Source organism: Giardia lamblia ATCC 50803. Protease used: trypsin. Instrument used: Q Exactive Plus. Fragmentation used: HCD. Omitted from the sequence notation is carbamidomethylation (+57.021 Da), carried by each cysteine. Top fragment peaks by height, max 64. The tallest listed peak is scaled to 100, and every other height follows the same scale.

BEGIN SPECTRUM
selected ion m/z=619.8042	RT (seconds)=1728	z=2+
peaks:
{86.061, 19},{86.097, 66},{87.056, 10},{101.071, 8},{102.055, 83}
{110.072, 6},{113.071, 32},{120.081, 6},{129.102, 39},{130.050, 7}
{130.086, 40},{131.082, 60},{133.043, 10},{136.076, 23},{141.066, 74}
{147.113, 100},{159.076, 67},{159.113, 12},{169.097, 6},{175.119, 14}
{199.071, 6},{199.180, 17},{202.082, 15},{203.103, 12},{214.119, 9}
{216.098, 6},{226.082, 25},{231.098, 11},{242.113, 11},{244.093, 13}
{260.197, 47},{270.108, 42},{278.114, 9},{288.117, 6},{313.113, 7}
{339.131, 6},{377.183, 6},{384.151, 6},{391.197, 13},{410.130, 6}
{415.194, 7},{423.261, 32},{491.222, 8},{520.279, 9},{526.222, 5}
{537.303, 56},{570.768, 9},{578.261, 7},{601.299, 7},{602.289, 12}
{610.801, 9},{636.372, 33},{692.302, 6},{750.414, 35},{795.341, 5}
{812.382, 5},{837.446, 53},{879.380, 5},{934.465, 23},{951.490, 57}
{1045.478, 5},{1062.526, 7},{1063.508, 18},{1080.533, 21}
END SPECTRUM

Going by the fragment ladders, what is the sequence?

Precursor at m/z 619.8042 and 2+, hence neutral mass 1237.594 Da.

y ladder from the C-terminus, baseline water + proton = 19.018:
y1 147.113: +128.095 = K
y2 260.197: +113.084 = L/I
y3 423.261: +163.064 = Y
y4 537.303: +114.042 = N
y5 636.372: +99.069 = V
y6 750.414: +114.042 = N
y7 837.446: +87.032 = S
y8 951.490: +114.044 = N
y9 1080.533: +129.043 = E
MH+ minus the last y ion: 158.07 = a gap consistent with A + S, or G + T

The b series goes from the N-terminus, and its starting value is a proton (1.007):
b2 159.076: +158.069 = a gap consistent with A + S, or G + T
b3 288.117: +129.041 = E

Putting the steps together: [gap 158.069]ENSNVNYLK. This is not a full sequence. Each L may be isoleucine.

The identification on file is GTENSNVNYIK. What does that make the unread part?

The gap of 158.069 is GT, calculated 158.069.
The whole peptide comes to 1237.594 Da, against 1237.594 measured.

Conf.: very strong, 99%
Marked peaks: imm L/I 86.097 | imm N 87.056 | imm E 102.055 | y1-18 129.102 | y1-17 130.086 | a2 131.082 | imm Y 136.076 | b2-18 141.066 | y1 147.113 | b2 159.076 | internal NS 202.082 | internal TE-28 203.103 | internal NV 214.119 | internal EN-28 216.098 | internal EN-18 226.082 | internal TE 231.098 | internal EN 244.093 | y2 260.197 | b3-18 270.108 | internal NY 278.114 | b3 288.117 | internal VNY 377.183 | b4-18 384.151 | internal NYI 391.197 | internal NSNV 415.194 | y3 423.261 | internal NVNY 491.222 | y4-17 520.279 | y4 537.303 | precursor-18(2+) 610.801 | y5 636.372 | y6 750.414 | y7 837.446 | y8-17 934.465 | y8 951.490 | y9-18 1062.526 | y9-17 1063.508 | y9 1080.533